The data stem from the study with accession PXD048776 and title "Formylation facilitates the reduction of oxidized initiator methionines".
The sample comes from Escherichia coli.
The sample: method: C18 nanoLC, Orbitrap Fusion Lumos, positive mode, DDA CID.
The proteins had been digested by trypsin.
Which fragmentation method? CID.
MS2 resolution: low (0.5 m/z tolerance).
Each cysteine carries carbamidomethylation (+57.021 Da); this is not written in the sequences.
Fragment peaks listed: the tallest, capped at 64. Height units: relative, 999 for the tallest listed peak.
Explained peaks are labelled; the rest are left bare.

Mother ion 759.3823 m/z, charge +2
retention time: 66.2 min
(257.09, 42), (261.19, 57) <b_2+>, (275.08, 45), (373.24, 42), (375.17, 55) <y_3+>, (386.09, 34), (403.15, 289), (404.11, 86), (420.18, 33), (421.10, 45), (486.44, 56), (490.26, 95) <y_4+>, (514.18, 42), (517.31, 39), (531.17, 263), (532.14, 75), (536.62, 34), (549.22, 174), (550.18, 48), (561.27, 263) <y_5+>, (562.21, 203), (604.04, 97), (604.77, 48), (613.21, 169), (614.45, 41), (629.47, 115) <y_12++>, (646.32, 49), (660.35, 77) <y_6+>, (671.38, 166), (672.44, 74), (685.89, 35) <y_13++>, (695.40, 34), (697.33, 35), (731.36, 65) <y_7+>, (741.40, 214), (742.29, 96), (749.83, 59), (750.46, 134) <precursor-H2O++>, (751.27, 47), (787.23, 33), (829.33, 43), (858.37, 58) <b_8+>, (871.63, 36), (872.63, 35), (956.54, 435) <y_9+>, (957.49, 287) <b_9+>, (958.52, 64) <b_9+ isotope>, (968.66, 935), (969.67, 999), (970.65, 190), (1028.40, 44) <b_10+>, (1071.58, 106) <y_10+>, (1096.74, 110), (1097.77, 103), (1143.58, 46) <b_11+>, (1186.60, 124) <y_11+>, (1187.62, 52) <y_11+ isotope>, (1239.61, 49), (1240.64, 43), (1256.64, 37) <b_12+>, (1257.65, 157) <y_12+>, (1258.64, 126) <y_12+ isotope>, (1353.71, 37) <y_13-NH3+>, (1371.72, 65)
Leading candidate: FLADDPQAVADLSR
Conf.: secure, 99%
Molecular formula: C66H104N18O23; Monoisotopic mass: 1516.7522 Da; Matched intensity: 32%; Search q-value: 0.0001; Protein match: Outer membrane usher protein FimD (fimD, P30130); Residues: 53-66; Residues whose order the peaks leave open: P6-Q7, S13-R14